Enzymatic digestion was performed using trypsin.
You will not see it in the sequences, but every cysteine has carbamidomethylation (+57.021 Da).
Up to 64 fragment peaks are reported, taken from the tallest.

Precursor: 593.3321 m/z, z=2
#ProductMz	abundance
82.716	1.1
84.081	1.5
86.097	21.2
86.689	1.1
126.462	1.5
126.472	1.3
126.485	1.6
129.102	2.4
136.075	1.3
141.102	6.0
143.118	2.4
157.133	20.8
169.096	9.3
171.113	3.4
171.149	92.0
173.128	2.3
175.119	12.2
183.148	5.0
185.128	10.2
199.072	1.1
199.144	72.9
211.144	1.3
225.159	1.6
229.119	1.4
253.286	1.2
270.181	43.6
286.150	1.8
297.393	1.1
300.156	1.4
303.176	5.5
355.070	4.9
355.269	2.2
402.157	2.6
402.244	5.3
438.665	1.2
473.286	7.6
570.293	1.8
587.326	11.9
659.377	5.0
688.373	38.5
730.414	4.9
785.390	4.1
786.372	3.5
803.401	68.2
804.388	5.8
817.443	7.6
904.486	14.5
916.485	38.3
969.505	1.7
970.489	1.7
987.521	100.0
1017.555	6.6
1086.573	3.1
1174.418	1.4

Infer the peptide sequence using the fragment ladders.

Neutral precursor mass: 1184.650 Da, from m/z 593.3321 at charge 2+.

y-ion series, C-terminus onward, starting at 19.018 (water plus a proton):
y1 175.119: +156.101 = R
y2 303.176: +128.057 = Q
y3 402.244: +99.068 = V
y4 473.286: +71.042 = A
y5 587.326: +114.040 = N
y6 688.373: +101.047 = T
y7 803.401: +115.028 = D
y8 916.485: +113.084 = L/I
y9 987.521: +71.036 = A
The last y ion falls 198.14 short of MH+, which corresponds to maybe V + V

Start at 1.007 (a proton) and follow the b series from the N-terminus:
b2 199.144: +198.137 = maybe V + V
b3 270.181: +71.037 = A

What the steps support is [198.137 Da]ALDTNAVQR; they leave the rest open. Read L as L or I.

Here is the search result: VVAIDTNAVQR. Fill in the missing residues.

Gap 198.137 -> VV (198.137)
Whole peptide: calculated 1184.651 Da, measured 1184.650.

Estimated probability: 0.99
Ion assignments: 175.119 (y1), 303.176 (y2), 402.244 (y3), 473.286 (y4), 587.326 (y5), 688.373 (y6), 803.401 (y7), 916.485 (y8), 987.521 (y9), 199.144 (b2), 270.181 (b3), 286.150 (y2-NH3), 570.293 (y5-NH3), 785.390 (y7-H2O), 786.372 (y7-NH3), 969.505 (y9-H2O), 970.489 (y9-NH3), 171.149 (a2), 143.118 (VA-CO internal), 157.133 (AI-CO internal), 171.113 (VA internal), 185.128 (AI internal), 229.119 (ID internal), 300.156 (AID internal), 86.097 (imm(L/I))